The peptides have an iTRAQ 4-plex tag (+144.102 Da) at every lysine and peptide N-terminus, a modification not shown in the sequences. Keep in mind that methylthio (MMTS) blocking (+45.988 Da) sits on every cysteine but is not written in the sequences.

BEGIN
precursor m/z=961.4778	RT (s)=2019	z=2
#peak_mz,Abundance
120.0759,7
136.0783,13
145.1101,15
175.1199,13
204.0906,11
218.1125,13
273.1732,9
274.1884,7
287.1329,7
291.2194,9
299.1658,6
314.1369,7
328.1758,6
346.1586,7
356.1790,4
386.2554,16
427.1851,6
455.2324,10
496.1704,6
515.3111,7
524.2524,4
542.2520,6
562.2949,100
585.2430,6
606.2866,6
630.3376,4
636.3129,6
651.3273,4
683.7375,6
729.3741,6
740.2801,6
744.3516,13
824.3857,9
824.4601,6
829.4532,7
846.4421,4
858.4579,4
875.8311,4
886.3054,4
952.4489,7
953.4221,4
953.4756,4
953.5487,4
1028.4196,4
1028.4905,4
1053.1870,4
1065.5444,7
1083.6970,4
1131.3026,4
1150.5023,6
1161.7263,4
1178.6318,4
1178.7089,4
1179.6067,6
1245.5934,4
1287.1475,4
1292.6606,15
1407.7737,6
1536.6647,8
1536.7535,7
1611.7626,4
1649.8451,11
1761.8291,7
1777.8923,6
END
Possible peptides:
#1 QIEDNLLQFDQATSR [90%]
Modified residues: only the fixed ones | Calculated monoisotopic mass: 1920.9663 Da | Error: -13.1 ppm | Intensity explained: 44% | Bond coverage: 9 of 14 | From protein: Peptidase A1 (COLO4_09120, A0A1R3KD84) | Location: 400-414 | Precursor neutral mass: 1920.941 Da
Peak identities: [(175.1199, "y_1"), (562.2949, "y_5"), (824.3857, "y_7"), (952.4489, "y_8"), (1065.5444, "y_9"), (1178.6318, "y_10"), (1292.6606, "y_11"), (1536.7535, "y_13"), (1649.8451, "y_14"), (273.1732, "b_1"), (386.2554, "b_2"), (630.3376, "b_4"), (744.3516, "b_5"), (145.1101, "whole tag")]

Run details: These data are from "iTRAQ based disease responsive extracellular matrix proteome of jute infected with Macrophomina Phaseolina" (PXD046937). The biological source of the sample is Corchorus olitorius. Recorded for this sample: run type: fraction series; material: seedling extracellular matrix; extract: CaCl2-extracted cell wall proteins; itraq mix: uninfected control (114), Macrophomina phaseolina infected 24 h (115), 48 h (116), 96 h (117); fraction: SCX fraction 2. Enzyme used for proteolysis: trypsin. The mass spectrometer used for acquisition was TripleTOF 6600.